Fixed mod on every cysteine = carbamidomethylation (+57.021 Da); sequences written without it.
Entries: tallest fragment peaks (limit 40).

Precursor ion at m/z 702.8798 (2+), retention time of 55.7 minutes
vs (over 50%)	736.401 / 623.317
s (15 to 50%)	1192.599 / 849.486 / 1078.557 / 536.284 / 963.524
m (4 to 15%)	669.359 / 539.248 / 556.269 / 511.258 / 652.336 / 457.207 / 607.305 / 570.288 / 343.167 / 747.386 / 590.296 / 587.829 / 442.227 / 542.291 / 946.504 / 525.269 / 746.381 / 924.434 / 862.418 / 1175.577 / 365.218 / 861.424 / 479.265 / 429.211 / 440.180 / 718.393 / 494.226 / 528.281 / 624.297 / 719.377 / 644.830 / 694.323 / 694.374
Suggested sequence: VLNDNILSGNFAK
Estimated probability: 99%
Molecular formula: C62H101N17O20; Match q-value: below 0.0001; Observed mass: 1403.745 Da; Stretches of unproven order: V1-L2, F11-K13
Matched peaks: 365.218 y3 | 442.227 b4 | 457.207 internal LNDN | 479.265 y4 | 528.281 a5 | 536.284 y5 | 539.248 b5-NH3 | 556.269 b5 | 623.317 y6 | 644.830 y12-NH3++ | 652.336 b6-NH3 | 669.359 b6 | 718.393 y7-H2O | 719.377 y7-NH3 | 736.401 y7 | 849.486 y8 | 946.504 y9-NH3 | 963.524 y9 | 1078.557 y10 | 1175.577 y11-NH3 | 1192.599 y11

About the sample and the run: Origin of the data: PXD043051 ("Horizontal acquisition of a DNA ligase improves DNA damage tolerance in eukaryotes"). Taxon: Adineta vaga. The sample: material: whole animal soluble protein extract. Protein digestion was performed with trypsin. Data were collected on timsTOF Pro.